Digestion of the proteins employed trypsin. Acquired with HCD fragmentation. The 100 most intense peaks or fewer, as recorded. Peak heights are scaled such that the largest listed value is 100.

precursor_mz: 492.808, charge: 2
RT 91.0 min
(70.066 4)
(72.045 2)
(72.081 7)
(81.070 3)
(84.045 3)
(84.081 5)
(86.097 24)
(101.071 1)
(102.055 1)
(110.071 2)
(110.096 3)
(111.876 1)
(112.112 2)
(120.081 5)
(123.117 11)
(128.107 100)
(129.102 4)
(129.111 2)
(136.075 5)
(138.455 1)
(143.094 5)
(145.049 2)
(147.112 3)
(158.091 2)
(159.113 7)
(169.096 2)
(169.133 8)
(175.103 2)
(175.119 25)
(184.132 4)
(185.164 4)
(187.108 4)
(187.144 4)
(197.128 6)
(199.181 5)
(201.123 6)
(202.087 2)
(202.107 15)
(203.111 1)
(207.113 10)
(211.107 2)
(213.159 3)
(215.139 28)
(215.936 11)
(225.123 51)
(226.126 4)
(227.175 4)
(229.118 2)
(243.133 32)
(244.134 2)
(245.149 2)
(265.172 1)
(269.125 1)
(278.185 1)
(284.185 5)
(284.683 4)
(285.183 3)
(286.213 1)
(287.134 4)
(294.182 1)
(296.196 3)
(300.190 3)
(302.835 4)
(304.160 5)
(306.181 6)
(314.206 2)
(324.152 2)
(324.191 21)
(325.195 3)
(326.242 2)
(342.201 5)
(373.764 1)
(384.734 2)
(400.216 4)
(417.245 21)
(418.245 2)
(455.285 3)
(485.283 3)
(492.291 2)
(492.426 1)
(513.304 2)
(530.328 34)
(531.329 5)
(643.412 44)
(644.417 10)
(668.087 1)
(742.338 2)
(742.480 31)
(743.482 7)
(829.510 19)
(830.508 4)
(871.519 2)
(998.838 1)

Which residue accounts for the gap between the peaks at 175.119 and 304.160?
Gap: 129.041 | Match: glutamate (E) | Residue mass: 129.043

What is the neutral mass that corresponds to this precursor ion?
The calculation (m/z − 1.00728) × 2 returns 983.601 Da.

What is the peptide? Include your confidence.
LVIELLER
Probability correct: 0.99
Also possible: nothing close

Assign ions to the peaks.
72.081 [imm. V], 84.045 [imm. E-H2O], 86.097 [imm. L/I], 102.055 [imm. E], 158.091 [y_1-NH3], 175.119 [y_1], 185.164 [a_2], 213.159 [b_2], 287.134 [y_2-NH3], 304.160 [y_2], 324.191 [internal-VIE-H2O], 325.195 [internal-VIE-H2O isotope], 326.242 [b_3], 342.201 [internal-VIE], 400.216 [y_3-NH3], 417.245 [y_3], 418.245 [y_3 isotope], 455.285 [b_4], 513.304 [y_4-NH3], 530.328 [y_4], 531.329 [y_4 isotope], 871.519 [y_7]

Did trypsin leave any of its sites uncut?
No site was missed.

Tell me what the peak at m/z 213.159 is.
That's b_2 at m/z 213.159, in other words the first 2 residues (LV), charge 1+.

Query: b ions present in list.
b2, b3 and b4.

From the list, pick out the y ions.
y1, y2, y3, y4 and y7.